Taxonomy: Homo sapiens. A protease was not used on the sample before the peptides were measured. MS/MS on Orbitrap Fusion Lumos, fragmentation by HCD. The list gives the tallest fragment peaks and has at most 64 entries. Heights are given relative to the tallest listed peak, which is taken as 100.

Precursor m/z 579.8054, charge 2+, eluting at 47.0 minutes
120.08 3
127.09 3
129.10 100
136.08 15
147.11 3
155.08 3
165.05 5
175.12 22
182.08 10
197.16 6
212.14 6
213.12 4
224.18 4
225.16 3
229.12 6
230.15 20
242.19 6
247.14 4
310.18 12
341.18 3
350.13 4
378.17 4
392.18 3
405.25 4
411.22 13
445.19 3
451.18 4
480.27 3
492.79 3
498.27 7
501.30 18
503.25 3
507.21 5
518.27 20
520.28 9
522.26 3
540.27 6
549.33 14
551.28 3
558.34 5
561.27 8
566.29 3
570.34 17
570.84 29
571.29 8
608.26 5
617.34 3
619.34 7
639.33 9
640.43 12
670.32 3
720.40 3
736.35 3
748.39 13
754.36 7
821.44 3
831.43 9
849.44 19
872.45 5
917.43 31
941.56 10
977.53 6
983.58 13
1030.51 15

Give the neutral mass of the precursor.
1157.596 Da, from (m/z − 1.00728) × 2.

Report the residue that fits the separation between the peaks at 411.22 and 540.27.
Measured gap 129.05 versus residue mass 129.04: a match to glutamate (E).

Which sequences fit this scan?
KLYDVETKY [firm]

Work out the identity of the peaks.
917.43 y7, 849.44 b7, 1030.51 y8, 136.08 immonium Y, 748.39 b6, 411.22 y3, 310.18 y2, 182.08 y1, 639.33 y5, 831.43 b7-H2O, 520.28 b4, 571.29 precursor-NH3(2+), 754.36 y6, 619.34 b5, 242.19 b2, 977.53 b8, 540.27 y4, 507.21 internal YDVE, 378.17 internal YDV, 405.25 b3, 224.18 b2-H2O, 522.26 y4-H2O, 392.18 internal LYD, 821.44 a7, 480.27 b8-H2O(2+), 445.19 internal DVET, 225.16 b2-NH3, 720.40 a6, 736.35 y6-H2O, 503.25 b4-NH3

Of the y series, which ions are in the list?
y1, y2, y3, y4, y5, y6, y7 and y8.

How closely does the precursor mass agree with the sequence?
Expected m/z 579.8057; deviation -0.5 ppm.

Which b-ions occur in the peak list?
b2, b3, b4, b5, b6, b7 and b8.

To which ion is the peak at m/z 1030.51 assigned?
The ion y8 gives the peak at m/z 1030.51; it corresponds to the last 8 residues (LYDVETKY), charge 1+.